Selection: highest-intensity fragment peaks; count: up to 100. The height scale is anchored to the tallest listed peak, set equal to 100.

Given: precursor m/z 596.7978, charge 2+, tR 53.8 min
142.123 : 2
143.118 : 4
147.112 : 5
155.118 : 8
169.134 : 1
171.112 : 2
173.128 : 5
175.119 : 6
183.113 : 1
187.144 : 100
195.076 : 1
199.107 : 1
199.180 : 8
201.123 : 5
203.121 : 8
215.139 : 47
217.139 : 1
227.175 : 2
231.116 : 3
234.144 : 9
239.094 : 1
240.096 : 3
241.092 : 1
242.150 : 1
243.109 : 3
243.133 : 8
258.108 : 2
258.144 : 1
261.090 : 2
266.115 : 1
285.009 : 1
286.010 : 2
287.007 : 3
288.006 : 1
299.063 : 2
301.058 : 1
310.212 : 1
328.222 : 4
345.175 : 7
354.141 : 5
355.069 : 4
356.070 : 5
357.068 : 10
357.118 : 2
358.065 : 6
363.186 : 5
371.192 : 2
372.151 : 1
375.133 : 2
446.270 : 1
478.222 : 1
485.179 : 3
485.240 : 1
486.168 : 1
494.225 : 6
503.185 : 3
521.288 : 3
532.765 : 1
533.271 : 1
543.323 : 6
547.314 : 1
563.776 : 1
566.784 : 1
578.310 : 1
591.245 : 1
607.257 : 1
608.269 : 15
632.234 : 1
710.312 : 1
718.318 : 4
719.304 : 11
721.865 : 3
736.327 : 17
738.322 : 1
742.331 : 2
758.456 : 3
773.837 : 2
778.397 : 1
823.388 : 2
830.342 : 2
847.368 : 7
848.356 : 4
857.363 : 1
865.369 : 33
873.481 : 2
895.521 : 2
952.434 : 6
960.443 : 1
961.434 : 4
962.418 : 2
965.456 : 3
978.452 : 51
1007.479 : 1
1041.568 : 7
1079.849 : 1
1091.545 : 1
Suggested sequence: TLLEQNMESK
P(correct): 99%
Alternative assignments: none
Modified residues: none
Calculated mass: 1191.5805 Da
Precursor mass error: +0.4 ppm
Share of listed intensity explained: 68%
Protein's organism: Rattus norvegicus
Observed mass: 1191.581 Da
Order taken from the database: none
Fragment matches: {"y(1)": 147.112, "a(2)": 187.144, "internal LL-28": 199.180, "b(2)": 215.139, "internal LL": 227.175, "y(2)": 234.144, "internal EQ-18": 240.096, "internal QN": 243.109, "internal LE": 243.133, "internal EQ": 258.108, "internal ME": 261.090, "b(3)-18": 310.212, "b(3)": 328.222, "y(3)-18": 345.175, "internal EQN-18": 354.141, "y(3)": 363.186, "internal LEQ": 371.192, "internal EQN": 372.151, "internal NME": 375.133, "y(4)": 494.225, "y(5)-17": 591.245, "y(5)": 608.269, "y(6)-18": 718.318, "y(6)-17": 719.304, "y(6)": 736.327, "y(7)": 865.369, "y(8)-18": 960.443, "y(8)-17": 961.434, "y(8)": 978.452, "y(9)": 1091.545}
Likely interfering peptide: VMLGETNPADSKPGTIR (3+), giving y(1) 175.119, b(2) 231.116, y(4) 446.270, y(5) 543.323, y(8) 873.481, y(10) 1041.568

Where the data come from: Material from Rattus norvegicus was analysed. The study asks how the activated GLP-1 receptor in pancreatic beta cells links to mitochondrial remodelling. Anti-FLAG co-immunoprecipitates from rat INS-1 832/3 cells stably expressing SNAP/FLAG-tagged human GLP-1R were analysed by label-free LC-MS/MS to define receptor interactors under vehicle versus brief agonist stimulation. Sample details: material: beta cell line (insulinoma cells); extract: anti-FLAG co-immunoprecipitate, on-bead tryptic digest. enzyme=trypsin. Which instrument and fragmentation? Q Exactive and HCD.